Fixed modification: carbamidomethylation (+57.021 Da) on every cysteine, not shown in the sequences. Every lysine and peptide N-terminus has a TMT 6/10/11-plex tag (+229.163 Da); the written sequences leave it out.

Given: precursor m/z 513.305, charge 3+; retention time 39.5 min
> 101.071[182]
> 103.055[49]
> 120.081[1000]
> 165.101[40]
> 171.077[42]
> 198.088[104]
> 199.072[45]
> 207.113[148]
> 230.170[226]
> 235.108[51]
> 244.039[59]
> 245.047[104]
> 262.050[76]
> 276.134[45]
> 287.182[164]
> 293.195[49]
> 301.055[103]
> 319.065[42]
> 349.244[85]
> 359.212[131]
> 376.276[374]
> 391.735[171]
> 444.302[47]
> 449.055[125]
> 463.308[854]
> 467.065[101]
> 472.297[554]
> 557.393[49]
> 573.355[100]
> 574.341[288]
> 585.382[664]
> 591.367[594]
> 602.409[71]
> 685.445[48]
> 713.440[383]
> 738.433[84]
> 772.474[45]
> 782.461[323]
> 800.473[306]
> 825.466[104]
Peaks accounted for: 120.081 Imm-F, 463.308 y2, 585.382 b3, 591.367 y3, 472.297 b2, 713.440 b4, 376.276 y1, 782.461 b5-H2O, 800.473 b5, 574.341 y3-NH3, 230.170 intact tag, 101.071 Imm-Q, 287.182 y3-H2O(2+), 207.113 int SF-CO, 359.212 b1, 825.466 y5, 573.355 y3-H2O, 738.433 y4, 235.108 int SF, 685.445 a4, 444.302 a2, 772.474 a5, 276.134 int FQ
Possible identities:
#1 ELLQSFQSK (secure)
Modified residues: only the fixed ones
Chemical formula: C64[13C]8H118N14[15N]2O20
Monoisotopic mass: 1536.8917 Da
Cleavages seen: 8 of 8
Protein's organism: Mus musculus
Precursor neutral mass: 1536.893 Da
Order taken from the database: none

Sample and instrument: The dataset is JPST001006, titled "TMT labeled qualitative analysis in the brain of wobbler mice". Taxon: Mus musculus. Proteolysis was carried out with trypsin. Acquisition instrument: Q Exactive.